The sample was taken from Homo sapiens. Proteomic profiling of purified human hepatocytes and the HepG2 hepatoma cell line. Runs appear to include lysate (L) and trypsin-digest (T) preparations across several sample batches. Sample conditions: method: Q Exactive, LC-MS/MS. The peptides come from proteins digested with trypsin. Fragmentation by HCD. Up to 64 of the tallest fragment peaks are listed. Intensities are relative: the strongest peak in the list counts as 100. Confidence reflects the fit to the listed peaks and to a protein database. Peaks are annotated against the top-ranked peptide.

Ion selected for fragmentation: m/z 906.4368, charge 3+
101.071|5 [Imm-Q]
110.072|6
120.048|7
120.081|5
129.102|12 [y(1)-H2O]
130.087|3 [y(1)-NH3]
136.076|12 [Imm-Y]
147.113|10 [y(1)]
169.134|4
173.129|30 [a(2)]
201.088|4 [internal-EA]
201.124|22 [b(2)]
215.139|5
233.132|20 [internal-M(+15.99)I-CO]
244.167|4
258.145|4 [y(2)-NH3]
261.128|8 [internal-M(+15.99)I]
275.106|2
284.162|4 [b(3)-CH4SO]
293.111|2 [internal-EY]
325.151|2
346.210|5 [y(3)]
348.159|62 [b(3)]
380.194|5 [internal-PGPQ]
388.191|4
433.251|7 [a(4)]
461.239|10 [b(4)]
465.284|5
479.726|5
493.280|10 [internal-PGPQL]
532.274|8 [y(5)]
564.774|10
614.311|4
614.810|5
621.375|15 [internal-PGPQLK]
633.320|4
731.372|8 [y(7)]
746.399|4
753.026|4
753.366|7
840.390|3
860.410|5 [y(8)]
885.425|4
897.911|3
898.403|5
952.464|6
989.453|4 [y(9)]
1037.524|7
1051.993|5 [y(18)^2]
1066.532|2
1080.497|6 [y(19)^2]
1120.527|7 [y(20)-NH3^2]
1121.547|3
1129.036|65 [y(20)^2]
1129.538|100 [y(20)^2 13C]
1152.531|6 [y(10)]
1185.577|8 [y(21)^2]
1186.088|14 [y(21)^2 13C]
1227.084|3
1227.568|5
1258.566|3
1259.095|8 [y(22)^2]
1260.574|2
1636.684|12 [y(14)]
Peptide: TVM(+15.99)IPGPQLKPEEEYEEAQGEAQK
Est. probability: 99%
Modifications: oxidation on M3; Precursor error: -0.6 ppm; Matched intensity: 79%; Species: Homo sapiens; Neutral mass: 2716.289 Da; Order not fixed by the main ion series: T1-V2, P7-K10, P11-E14, A18-Q19, G20-E21, A22-Q23